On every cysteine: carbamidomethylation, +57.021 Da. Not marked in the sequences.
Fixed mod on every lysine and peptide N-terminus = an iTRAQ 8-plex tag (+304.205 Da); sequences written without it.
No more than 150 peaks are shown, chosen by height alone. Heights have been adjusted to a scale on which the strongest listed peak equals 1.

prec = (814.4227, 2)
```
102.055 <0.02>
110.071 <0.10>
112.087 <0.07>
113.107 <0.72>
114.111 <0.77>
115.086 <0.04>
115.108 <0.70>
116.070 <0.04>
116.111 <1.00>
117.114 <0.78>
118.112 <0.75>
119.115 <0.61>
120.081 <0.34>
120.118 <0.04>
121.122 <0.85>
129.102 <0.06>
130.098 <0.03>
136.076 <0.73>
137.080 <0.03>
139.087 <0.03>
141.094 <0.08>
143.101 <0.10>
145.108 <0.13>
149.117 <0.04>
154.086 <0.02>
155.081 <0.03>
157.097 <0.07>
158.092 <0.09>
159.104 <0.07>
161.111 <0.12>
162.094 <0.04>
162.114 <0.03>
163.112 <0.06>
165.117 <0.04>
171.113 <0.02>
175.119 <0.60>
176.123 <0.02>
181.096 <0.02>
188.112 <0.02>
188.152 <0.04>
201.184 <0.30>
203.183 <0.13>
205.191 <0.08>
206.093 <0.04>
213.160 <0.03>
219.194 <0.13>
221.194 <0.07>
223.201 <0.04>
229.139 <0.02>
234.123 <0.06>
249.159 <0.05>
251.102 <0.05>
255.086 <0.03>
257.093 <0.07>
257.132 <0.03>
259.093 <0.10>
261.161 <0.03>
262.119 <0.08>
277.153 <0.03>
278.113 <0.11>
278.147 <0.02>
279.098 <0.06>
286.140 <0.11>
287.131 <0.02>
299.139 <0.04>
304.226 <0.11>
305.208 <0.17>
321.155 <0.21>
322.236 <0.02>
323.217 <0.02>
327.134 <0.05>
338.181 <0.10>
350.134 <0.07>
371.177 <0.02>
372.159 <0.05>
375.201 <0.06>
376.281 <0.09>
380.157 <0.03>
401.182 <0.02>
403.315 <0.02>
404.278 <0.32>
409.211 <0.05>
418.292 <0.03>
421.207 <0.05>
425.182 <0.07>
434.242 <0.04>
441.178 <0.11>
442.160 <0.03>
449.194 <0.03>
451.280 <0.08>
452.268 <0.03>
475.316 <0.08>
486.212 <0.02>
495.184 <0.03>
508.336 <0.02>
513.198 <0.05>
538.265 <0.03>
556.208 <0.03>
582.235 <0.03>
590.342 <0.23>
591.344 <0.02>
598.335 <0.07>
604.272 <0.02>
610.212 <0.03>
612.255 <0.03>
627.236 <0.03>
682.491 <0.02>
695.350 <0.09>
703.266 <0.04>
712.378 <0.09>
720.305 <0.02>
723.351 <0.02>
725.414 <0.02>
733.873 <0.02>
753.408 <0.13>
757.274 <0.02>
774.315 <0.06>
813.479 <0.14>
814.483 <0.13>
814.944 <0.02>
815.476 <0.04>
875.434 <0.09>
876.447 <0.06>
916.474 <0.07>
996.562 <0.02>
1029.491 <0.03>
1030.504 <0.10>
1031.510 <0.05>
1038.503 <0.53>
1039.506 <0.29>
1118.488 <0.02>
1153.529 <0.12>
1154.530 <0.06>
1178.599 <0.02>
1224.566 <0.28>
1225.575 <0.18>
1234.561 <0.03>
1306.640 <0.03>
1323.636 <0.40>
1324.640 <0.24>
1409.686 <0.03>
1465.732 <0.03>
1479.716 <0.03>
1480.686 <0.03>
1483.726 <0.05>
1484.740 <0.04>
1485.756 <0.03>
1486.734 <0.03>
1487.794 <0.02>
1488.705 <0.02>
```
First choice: VADYYNFLYR, 99%
Mods: only the fixed ones
Formula: C71[13C]7H110N17[15N]O20
Monoisotopic mass: 1626.8349 Da
Intensity explained: 69%
Backbone bonds with an ion: 8 of 9
From protein: Uncharacterized protein (PTTT1_LOCUS42233, A0A8J9STZ5)
Stretches of unproven order: F7-L8
Fragment ions:
y1	175.119
y2	338.181
y4	598.335
y5	712.378
y6	875.434
y7	1038.503
y8	1153.529
y9	1224.566
b1	404.278
b2	475.316
b3	590.342
b4	753.408
b5	916.474
b6	1030.504
y1-NH3	158.092
y2-NH3	321.155
y3-NH3	434.242
y5-NH3	695.350
y9-NH3^2+	604.272
a1	376.281
a4	725.414
internal-NF-CO	234.123
internal-LY-CO	249.159
internal-DY-CO	251.102
internal-FL	261.161
internal-NF	262.119
internal-LY	277.153
internal-YN	278.113
internal-DY	279.098
internal-YY-CO	299.139
internal-YY	327.134
internal-ADY	350.134
internal-NFL	375.201
internal-YNF	425.182
internal-YYN	441.178
internal-DYY	442.160
internal-ADYY	513.198
internal-YNFL	538.265
immonium R-NH3	112.087
immonium Y	136.076
reporter	113.107
reporter	114.111
reporter	115.108
reporter	116.111
reporter	117.114
reporter	118.112
reporter	119.115
reporter	120.118
reporter	121.122
immonium Y iso1	137.080
y1 iso1	176.123
b3 iso1	591.344
b6 iso1	1031.510
y7 iso1	1039.506
y8 iso1	1154.530
y9 iso1	1225.575

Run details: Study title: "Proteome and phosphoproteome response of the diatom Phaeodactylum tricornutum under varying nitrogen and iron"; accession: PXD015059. The biological material was derived from Phaeodactylum tricornutum. Experimental condition: material: cells. The sample was digested using trypsin. Spectra were acquired on LTQ Orbitrap Velos.